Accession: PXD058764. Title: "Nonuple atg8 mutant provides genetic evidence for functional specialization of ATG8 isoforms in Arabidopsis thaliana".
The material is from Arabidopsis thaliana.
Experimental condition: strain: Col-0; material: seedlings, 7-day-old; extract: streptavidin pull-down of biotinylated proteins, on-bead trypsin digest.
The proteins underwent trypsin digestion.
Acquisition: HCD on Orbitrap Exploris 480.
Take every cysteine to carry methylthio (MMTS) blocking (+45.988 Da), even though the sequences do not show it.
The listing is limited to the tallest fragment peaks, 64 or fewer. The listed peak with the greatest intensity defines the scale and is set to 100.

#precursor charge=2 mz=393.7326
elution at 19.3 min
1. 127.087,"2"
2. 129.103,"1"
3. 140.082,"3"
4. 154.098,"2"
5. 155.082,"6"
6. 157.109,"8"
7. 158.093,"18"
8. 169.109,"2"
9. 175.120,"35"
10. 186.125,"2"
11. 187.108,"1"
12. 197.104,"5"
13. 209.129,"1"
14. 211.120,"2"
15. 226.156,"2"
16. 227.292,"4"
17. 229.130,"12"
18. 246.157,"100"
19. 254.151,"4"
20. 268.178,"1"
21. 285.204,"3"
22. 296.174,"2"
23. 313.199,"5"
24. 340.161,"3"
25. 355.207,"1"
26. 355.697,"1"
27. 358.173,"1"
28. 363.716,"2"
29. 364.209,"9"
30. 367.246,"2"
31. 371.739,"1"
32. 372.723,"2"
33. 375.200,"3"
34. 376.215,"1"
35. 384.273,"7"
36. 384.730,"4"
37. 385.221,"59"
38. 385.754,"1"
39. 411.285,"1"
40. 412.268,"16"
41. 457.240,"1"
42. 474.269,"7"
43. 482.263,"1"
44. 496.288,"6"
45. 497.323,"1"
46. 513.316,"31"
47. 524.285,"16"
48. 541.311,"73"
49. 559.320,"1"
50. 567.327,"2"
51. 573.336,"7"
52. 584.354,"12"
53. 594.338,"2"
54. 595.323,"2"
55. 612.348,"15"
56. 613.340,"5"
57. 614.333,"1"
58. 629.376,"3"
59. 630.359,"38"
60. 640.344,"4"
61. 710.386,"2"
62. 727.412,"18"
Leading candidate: RGVVEAR
ID confidence: 99%
Other contenders: nothing close
Calculated monoisotopic mass: 785.4508 Da; Precursor mass error: -0.2 ppm; Intensity explained: 83%; Bond coverage: 6 of 6; Order taken from the database: none
Annotated peaks: y1-H2O 157.11; y1-NH3 158.09; y1 175.12; b2-NH3 197.10; y2-NH3 229.13; y2 246.16; a3 285.20; b3-NH3 296.17; b3 313.20; y3-NH3 358.17; y3 375.20; a4 384.27; parent-H2O²⁺ 384.73; parent-NH3²⁺ 385.22; b4 412.27; y4-NH3 457.24; y4 474.27; a5 513.32; b5-NH3 524.29; b5 541.31; y5 573.34; a6 584.35; b6-H2O 594.34; b6-NH3 595.32; b6 612.35; y6 630.36